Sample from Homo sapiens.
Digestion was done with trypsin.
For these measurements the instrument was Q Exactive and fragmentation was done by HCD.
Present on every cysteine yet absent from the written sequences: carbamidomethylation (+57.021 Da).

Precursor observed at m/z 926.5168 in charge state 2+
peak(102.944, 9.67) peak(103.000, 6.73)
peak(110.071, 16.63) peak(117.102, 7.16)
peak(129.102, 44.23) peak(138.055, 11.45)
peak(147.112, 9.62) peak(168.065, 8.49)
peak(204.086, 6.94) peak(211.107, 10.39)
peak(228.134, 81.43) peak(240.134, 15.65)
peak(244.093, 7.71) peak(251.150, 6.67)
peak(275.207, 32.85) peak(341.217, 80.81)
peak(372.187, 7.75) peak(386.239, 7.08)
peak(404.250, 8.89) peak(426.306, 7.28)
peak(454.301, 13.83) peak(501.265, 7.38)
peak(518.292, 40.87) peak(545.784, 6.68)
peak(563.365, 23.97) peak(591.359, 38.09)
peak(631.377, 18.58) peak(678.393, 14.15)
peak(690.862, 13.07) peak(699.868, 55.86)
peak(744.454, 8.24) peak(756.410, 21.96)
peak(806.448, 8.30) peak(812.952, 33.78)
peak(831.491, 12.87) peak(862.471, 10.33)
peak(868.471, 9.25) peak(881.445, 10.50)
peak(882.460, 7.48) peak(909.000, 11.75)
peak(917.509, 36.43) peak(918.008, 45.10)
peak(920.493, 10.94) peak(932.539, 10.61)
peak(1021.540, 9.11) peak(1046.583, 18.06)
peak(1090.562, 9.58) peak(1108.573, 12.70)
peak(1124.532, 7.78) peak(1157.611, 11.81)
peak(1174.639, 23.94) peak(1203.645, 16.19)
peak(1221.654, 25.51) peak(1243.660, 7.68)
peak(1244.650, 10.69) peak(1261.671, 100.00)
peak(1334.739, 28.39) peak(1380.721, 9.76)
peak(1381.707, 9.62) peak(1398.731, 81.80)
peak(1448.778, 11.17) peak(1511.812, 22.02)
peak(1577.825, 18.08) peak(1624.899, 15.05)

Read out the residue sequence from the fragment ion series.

The precursor has m/z 926.5168 and charge 2+, which gives a neutral mass of 1851.019 Da.

Take water plus a proton (19.018) as the start and read the y series from the C-terminus:
y1 147.112: +128.094 = K
y2 275.207: +128.095 = K
y3 404.250: +129.043 = maybe E
y4 518.292: +114.042 = N
y5 631.377: +113.085 = L/I
y6 744.454: +113.077 = L/I
y7 831.491: +87.037 = S
y8 932.539: +101.048 = T
y9 1046.583: +114.044 = N
y10 1174.639: +128.056 = Q
y11 1261.671: +87.032 = S
y12 1398.731: +137.060 = H
y13 1511.812: +113.081 = L/I
y14 1624.899: +113.087 = L/I
MH+ minus the last y ion: 227.13 = a gap that could be A + R, or L/I + N, or Q + V

b series, reading in from the N-terminus, initial value a proton (1.007):
b2 228.134: +227.127 = a gap that could be A + R, or L/I + N, or Q + V
b3 341.217: +113.083 = L/I
b4 454.301: +113.084 = L/I
b5 591.359: +137.058 = H
b6 678.393: +87.034 = S
b7 806.448: +128.055 = Q
b8 920.493: +114.045 = N
b9 1021.540: +101.047 = T
b10 1108.573: +87.033 = S
b11 1221.654: +113.081 = L/I
b12 1334.739: +113.085 = L/I
b13 1448.778: +114.039 = N
b14 1577.825: +129.047 = maybe E
Difference between MH+ less water and the last b ion: 256.19 = maybe K + K

Combined: [227.127]LLHSQNTSLLN[129.047]KK. These steps give only the mass of each gap. Mass does not tell L from I, so L stands for either.

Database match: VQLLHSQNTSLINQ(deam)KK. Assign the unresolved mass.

Gap 227.127 -> VQ (227.127)
Gap 129.047 -> Q(deam) (129.043)
The whole peptide comes to 1851.021 Da, against 1851.019 measured.

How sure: 99%
Fragment annotation: {"147.112": "y1", "275.207": "y2", "404.250": "y3", "518.292": "y4", "631.377": "y5", "744.454": "y6", "831.491": "y7", "932.539": "y8", "1046.583": "y9", "1174.639": "y10", "1261.671": "y11", "1398.731": "y12", "699.868": "y12^2", "1511.812": "y13", "756.410": "y13^2", "1624.899": "y14", "812.952": "y14^2", "228.134": "b2", "341.217": "b3", "454.301": "b4", "591.359": "b5", "678.393": "b6", "806.448": "b7", "920.493": "b8", "1021.540": "b9", "1108.573": "b10", "1221.654": "b11", "1334.739": "b12", "1448.778": "b13", "1577.825": "b14", "129.102": "y1-H2O", "386.239": "y3-H2O", "501.265": "y4-NH3", "1157.611": "y10-NH3", "1243.660": "y11-H2O", "1244.650": "y11-NH3", "1380.721": "y12-H2O", "1381.707": "y12-NH3", "690.862": "y12-H2O^2", "868.471": "y15-NH3^2", "211.107": "b2-NH3", "1090.562": "b10-H2O", "545.784": "b10-H2O^2", "1203.645": "b11-H2O", "426.306": "a4", "563.365": "a5", "917.509": "parent-H2O^2", "918.008": "parent-NH3^2", "244.093": "int NQ(deam)", "251.150": "int LH", "372.187": "int NQ(deam)K", "110.071": "H immonium"}